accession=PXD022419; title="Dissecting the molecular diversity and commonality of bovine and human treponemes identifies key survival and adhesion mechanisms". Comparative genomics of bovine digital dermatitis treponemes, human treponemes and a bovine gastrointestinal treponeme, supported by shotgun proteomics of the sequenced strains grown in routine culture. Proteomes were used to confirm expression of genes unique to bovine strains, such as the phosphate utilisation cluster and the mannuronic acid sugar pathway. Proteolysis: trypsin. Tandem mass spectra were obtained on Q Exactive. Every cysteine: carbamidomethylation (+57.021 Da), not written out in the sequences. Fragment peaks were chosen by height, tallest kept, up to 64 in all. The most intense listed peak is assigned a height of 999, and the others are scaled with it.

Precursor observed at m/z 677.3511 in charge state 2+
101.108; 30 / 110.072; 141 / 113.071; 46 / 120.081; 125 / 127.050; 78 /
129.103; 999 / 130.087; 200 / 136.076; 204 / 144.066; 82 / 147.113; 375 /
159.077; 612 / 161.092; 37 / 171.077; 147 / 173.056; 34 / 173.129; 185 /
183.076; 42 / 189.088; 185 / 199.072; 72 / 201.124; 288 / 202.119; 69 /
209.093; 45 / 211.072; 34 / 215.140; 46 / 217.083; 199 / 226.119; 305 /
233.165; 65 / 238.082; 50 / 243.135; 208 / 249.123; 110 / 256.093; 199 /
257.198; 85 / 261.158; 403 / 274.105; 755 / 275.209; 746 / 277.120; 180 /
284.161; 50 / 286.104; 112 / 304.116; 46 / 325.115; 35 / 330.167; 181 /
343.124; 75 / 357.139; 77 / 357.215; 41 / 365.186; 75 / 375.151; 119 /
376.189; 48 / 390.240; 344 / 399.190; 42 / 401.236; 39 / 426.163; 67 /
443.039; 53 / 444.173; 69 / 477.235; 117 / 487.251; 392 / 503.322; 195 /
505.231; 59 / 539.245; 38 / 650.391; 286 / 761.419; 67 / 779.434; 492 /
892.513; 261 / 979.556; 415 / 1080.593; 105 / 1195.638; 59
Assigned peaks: 147.11 (y1+ +K); 275.21 (y2+ +K); 390.24 (y3+ +D); 503.32 (y4+ +I); 650.39 (y5+ +F); 779.43 (y6+ +E); 892.51 (y7+ +I); 979.56 (y8+ +S); 1080.59 (y9+ +T); 1195.64 (y10+ +D); 159.08 (b2+ +TG); 274.11 (b3+ +D); 375.15 (b4+ +T); 129.10 (y1-H2O+); 130.09 (y1-NH3+); 257.20 (y2-H2O+); 761.42 (y6-H2O+); 256.09 (b3-H2O+); 357.14 (b4-H2O+); 444.17 (b5-H2O+); 161.09 (internal-TS-CO); 171.08 (internal-TS-H2O); 173.06 (internal-GD); 173.13 (internal-SI-CO); 189.09 (internal-TS); 199.07 (internal-DT-H2O); 201.12 (internal-SI); 215.14 (internal-IE-CO); 217.08 (internal-DT); 243.14 (internal-IE); 249.12 (internal-EF-CO); 277.12 (internal-EF); 286.10 (internal-DTS-H2O); 304.12 (internal-DTS); 330.17 (internal-SIE); 357.22 (internal-IDK); 376.19 (internal-FID); 477.24 (internal-SIEF); 505.23 (internal-EFID); 101.11 (Imm-K); 120.08 (Imm-F)
Assignment: TGDTSIEFIDKK (0.99)
Chemical formula: C59H96N14O22; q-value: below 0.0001; Measured neutral mass: 1352.688 Da; Stretches of unproven order: T1-G2